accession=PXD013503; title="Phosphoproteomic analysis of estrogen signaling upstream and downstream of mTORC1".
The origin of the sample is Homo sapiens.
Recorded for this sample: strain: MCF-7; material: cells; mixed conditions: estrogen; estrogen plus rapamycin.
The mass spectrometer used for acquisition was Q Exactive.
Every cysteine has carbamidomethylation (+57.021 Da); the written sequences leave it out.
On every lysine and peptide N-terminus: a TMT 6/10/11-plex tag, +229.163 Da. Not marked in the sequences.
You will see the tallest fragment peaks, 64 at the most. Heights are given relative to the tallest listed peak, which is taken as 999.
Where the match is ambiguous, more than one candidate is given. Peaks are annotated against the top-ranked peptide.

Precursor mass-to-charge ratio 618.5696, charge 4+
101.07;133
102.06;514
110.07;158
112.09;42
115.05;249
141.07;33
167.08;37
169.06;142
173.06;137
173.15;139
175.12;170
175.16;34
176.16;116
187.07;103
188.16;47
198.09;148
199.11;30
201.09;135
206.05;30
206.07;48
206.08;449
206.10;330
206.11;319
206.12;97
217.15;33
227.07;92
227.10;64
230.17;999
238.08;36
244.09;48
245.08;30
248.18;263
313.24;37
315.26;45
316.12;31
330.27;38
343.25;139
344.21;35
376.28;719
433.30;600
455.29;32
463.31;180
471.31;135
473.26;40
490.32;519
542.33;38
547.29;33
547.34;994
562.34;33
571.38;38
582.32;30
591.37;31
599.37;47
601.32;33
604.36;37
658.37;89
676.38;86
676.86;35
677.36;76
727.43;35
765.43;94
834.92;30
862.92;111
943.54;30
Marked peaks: 101.07 (immonium Q), 102.06 (immonium E), 112.09 (immonium R-NH3), 217.15 (y2++), 230.17 (cleaved tag), 244.09 (internal DGA), 315.26 (a1), 316.12 (internal EDA), 343.25 (b1), 376.28 (y1), 433.30 (y2), 471.31 (b2), 490.32 (y3), 547.34 (y4), 571.38 (a3), 599.37 (b3), 658.37 (y5-H2O), 676.38 (y5), 676.86 (b9++), 727.43 (b4), 862.92 (b13++)
Candidate: LQQQQRPEDAEDGAEGGGK
Conf.: very high
Monoisotopic mass: 2470.2454 Da; Bond coverage: 11 of 18; From protein: RNA cytosine C(5)-methyltransferase NSUN2 (NSUN2, Q08J23); Residues: 10-28; Organism: Homo sapiens; Measured neutral mass: 2470.249 Da; Order taken from the database: Q5-D9, A10-G13